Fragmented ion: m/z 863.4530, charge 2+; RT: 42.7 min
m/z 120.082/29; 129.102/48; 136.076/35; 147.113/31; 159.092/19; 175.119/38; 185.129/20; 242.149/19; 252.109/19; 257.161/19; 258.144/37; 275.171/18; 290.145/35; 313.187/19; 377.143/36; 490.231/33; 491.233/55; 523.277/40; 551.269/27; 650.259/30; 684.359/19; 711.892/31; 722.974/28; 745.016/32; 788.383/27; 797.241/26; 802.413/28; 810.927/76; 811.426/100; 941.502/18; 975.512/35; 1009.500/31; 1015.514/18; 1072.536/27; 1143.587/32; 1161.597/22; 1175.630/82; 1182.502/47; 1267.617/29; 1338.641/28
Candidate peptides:
  IWNHPDVLYEALQK | 90%
Molecular formula: C81H120N20O22; Theoretical neutral mass: 1724.8886 Da; From protein: Helicase ARIP4 (RAD54L2, Q9Y4B4); Protein's organism: Homo sapiens; Precursor neutral mass: 1724.891 Da; Order not fixed by the main ion series: I1-H4, P5-L8, Y9-E10
Peak labels: 129.102 -> y1-H2O, 136.076 -> Imm-Y, 147.113 -> y1, 159.092 -> Imm-W, 257.161 -> y2-H2O, 258.144 -> y2-NH3, 275.171 -> y2, 313.187 -> ALQ internal, 523.277 -> a4, 551.269 -> b4, 975.512 -> b8, 1175.630 -> y10, 1267.617 -> b10, 1338.641 -> b11

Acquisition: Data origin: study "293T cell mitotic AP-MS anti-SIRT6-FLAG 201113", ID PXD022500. Species sampled: Homo sapiens. Sample details: strain: HEK293T; material: cells; treatment: paclitaxel (mitotic arrest); time: mitosis; medium: DMEM with 10% fetal bovine serum; extract: anti-FLAG immunoprecipitation, in-gel digest. Proteins were digested with trypsin. Fragmentation was carried out by HCD, with Q Exactive HF as the instrument.